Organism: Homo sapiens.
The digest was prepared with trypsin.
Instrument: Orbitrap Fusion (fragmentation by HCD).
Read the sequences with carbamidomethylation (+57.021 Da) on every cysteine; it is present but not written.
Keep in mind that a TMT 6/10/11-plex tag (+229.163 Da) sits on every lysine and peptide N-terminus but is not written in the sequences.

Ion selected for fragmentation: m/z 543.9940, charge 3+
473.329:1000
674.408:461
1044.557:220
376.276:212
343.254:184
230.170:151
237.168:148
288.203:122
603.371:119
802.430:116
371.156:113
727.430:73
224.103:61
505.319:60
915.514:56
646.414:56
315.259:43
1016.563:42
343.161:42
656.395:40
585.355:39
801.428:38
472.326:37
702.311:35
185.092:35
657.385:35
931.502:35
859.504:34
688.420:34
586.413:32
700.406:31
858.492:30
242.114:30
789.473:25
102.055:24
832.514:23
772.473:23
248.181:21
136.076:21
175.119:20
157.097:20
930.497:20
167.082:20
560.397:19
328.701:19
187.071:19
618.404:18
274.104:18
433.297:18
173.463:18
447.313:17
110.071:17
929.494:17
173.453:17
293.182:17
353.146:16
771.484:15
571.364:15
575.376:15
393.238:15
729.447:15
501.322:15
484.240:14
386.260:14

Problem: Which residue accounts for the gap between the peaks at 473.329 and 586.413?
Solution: The observed gap, 113.084, agrees with the residue mass of leucine or isoleucine (L/I), 113.084.

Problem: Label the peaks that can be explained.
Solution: 376.276 y1+ +K | 473.329 y2+ +P | 237.168 y2++ | 586.413 y3+ +I | 772.473 y5+ +GE | 859.504 y6+ +S | 343.254 b1+ +I | 603.371 b3+ +PY | 674.408 b4+ +A | 858.492 b6+ +PS | 915.514 b7+ +G | 1044.557 b8+ +E | 585.355 b3-H2O+ | 656.395 b4-H2O+ | 315.259 a1+ | 575.376 a3+ | 646.414 a4+ | 1016.563 a8+ | 157.097 internal PS-CO | 167.082 internal PS-H2O | 185.092 internal PS | 187.071 internal GE | 224.103 internal PSG-H2O | 242.114 internal PSG | 274.104 internal SGE | 371.156 internal PSGE | 484.240 internal PSGEI | 102.055 Imm-E | 136.076 Imm-Y | 230.170 tag ion

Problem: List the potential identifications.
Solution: IPYAPSGEIPK
Confidence: firm
Other possibilities: none

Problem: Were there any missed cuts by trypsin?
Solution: No missed sites.

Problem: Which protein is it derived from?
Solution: UDP-glucose 6-dehydrogenase (UGDH, O60701), residues 471 to 481.

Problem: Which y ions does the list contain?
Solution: y1, y2, y3, y5 and y6.